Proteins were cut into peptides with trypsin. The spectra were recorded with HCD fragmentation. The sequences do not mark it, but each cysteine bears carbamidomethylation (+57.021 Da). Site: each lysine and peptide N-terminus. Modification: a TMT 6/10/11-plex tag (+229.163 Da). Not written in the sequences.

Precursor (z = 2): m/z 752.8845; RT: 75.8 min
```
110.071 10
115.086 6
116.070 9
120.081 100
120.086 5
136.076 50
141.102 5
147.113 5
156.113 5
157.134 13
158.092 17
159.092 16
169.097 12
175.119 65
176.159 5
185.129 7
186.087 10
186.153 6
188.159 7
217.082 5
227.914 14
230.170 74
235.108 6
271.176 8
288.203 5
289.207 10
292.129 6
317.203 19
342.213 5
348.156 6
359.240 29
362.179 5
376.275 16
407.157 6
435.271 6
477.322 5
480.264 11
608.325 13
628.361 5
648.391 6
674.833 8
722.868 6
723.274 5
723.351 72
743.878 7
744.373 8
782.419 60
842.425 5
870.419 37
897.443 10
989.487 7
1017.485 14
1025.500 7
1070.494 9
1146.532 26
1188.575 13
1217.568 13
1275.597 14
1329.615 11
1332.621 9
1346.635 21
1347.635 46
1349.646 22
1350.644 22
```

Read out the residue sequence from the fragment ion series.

The precursor, m/z 752.8845 with charge state 2+, has neutral mass 1503.754 Da.

y-ion series, C-terminus onward, starting at 19.018 (water plus a proton):
y1 175.119: +156.101 = R
y2 288.203: +113.084 = L/I
y3 359.240: +71.037 = A
y(n) 782.419: +423.179 = unidentified residues
y(n) 897.443: +115.024 = D
y(n) 1025.500: +128.057 = Q
y(n) 1188.575: +163.075 = Y
Subtracting the last y ion from MH+: 316.19 = S with the terminal +229.16

b fragments, read from the N-terminus, starting with one proton (1.007):
b1 317.203: +316.196 = S with the terminal +229.16
b2 480.264: +163.061 = Y
b3 608.325: +128.061 = Q
b4 723.351: +115.026 = D
b5 870.419: +147.068 = F
b6 1017.485: +147.066 = F
b7 1146.532: +129.047 = E
b8 1217.568: +71.036 = A
From the final b ion to the full peptide (MH+, water subtracted): 269.18 = possibly L/I + R

Match: SYQDFFEAIR, calculated mass 1503.756 Da. The masses do not tell L from I, so that choice is not read from the ladders.

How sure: confident
Marked peaks: 120.081 imm F, 136.076 imm Y, 157.134 int(AI-CO), 158.092 y1-NH3, 175.119 y1, 185.129 int(AI), 230.170 whole tag, 271.176 y2-NH3, 288.203 y2, 289.207 a1, 292.129 int(YQ), 317.203 b1, 342.213 y3-NH3, 348.156 int(FEA), 359.240 y3, 407.157 int(YQD), 480.264 b2, 608.325 b3, 723.351 b4, 743.878 precursor-H2O++, 744.373 precursor-NH3++, 782.419 y6, 842.425 a5, 870.419 b5, 897.443 y7, 989.487 a6, 1017.485 b6, 1025.500 y8, 1146.532 b7, 1188.575 y9, 1217.568 b8